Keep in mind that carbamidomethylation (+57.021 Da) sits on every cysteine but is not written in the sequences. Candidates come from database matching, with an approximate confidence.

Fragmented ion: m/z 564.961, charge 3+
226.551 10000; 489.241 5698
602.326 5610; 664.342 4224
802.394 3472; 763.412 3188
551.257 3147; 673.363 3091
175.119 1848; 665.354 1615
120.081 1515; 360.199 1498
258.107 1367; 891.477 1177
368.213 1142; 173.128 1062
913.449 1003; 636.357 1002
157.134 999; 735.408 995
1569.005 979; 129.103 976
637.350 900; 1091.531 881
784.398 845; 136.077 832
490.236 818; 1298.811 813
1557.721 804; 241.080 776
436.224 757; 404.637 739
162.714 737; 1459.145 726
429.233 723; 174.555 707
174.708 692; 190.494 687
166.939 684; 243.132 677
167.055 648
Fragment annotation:
| m/z | ion |
|---|---|
| 175.119 | y1 +R |
| 360.199 | y3 +NA |
| 489.241 | y4 +E |
| 602.326 | y5 +I |
| 673.363 | y6 +A |
| 436.224 | b4 |
| 551.257 | b5 +D |
| 664.342 | b6 +I |
| 763.412 | b7 +V |
| 891.477 | b8 +Q |
| 784.398 | y7-H2O |
| 913.449 | y8-NH3 |
| 243.132 | internal-IE |
| 258.107 | internal-QE |
Candidate: ANIHDIVQEAIENAR
Certainty: confident
Also possible: none
Calculated mass: 1691.8591 Da
Explained intensity: 49%
Bonds covered: 10 of 14
From protein: Protein-serine/threonine kinase (FOMPIDRAFT_162408, S8E1W0)
Residues: 263-277

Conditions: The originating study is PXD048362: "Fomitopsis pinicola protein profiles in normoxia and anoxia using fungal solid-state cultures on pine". The sample is from Fomitopsis pinicola. Proteins were cut into peptides with trypsin. Mass spectrometer: Orbitrap Exploris 480.